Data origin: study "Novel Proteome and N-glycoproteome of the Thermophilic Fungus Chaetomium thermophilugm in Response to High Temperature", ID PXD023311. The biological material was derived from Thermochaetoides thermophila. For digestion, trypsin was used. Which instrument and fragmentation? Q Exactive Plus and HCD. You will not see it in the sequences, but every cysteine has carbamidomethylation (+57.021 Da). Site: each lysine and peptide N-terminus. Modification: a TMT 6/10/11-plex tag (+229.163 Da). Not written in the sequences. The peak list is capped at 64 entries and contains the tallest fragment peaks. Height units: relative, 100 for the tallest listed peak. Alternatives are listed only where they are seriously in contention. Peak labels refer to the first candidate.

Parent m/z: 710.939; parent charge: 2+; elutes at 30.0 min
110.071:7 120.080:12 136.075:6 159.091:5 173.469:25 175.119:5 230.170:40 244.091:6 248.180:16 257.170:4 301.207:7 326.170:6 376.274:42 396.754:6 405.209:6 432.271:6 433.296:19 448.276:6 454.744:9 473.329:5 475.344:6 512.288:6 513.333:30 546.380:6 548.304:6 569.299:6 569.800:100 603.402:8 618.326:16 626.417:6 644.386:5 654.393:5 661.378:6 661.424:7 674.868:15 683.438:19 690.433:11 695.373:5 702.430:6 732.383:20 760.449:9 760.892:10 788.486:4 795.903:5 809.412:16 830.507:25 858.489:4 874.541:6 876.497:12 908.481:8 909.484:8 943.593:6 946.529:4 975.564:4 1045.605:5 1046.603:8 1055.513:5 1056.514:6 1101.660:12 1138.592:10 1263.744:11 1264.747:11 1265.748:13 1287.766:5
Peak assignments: y1 +K = 376.274, y2 +V = 475.344, y3 +W = 661.424, y5 +NV = 874.541, b1 +A = 301.207, b2 +F = 448.276, b4 +VN = 661.378, b5 +V = 760.449, b6 +W = 946.529, b7 +V = 1045.605, y3-NH3 = 644.386, precursor-NH3++ = 702.430, imm(F) = 120.080, imm(W) = 159.091, tag ion = 230.170
Peptide: AFVNVWVK, 99%
PTMs: only the fixed ones
Calculated mass: 1419.8644 Da
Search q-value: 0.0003
Protein's organism: Chaetomium thermophilum